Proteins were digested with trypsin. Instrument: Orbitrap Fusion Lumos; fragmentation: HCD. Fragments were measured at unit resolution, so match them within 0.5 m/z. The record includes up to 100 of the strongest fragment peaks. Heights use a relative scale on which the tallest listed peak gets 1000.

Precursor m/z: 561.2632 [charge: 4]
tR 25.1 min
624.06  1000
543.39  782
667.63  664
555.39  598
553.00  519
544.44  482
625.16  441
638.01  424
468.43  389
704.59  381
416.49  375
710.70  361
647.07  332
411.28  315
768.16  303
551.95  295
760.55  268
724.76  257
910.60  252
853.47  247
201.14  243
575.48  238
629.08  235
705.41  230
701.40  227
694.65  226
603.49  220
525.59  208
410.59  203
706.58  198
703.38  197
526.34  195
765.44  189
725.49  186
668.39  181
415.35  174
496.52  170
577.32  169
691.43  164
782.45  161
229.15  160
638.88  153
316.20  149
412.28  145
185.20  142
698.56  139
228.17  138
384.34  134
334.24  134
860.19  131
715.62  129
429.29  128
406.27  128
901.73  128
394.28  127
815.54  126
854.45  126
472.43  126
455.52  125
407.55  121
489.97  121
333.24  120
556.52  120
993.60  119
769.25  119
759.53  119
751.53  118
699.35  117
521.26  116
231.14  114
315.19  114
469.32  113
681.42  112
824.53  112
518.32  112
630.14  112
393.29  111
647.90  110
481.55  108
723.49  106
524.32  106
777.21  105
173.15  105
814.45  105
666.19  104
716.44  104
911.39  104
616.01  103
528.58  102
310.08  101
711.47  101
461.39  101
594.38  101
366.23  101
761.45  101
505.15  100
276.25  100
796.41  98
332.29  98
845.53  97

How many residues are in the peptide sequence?
Number of residues: 21.

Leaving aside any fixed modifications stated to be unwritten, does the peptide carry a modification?
No, none to report.

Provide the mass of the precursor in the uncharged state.
The expression (m/z − 1.00728) × 4 evaluates to 2241.024 Da.

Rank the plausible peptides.
- IDGHTAQADSPVDDRDLSSSR 99%

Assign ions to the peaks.
y11++ 624.06
y12++ 667.63
y8++ 468.43
y11+++ 416.49
y20+++ 710.70
y14++ 760.55
y17++ 910.60
a2+ 201.14
y10++ 575.48
b6-H2O+ 577.32
b2+ 229.15
y16++ 860.19
y15++ 824.53
b5+ 524.32

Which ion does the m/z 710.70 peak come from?
m/z 710.70 corresponds to y20+++, i.e. the last 20 residues (DGHTAQADSPVDDRDLSSSR), charge 3+.

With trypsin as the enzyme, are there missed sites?
1 in total, after R15.

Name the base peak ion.
The ion y11++ accounts for m/z 624.06: the last 11 residues (PVDDRDLSSSR), charge 2+.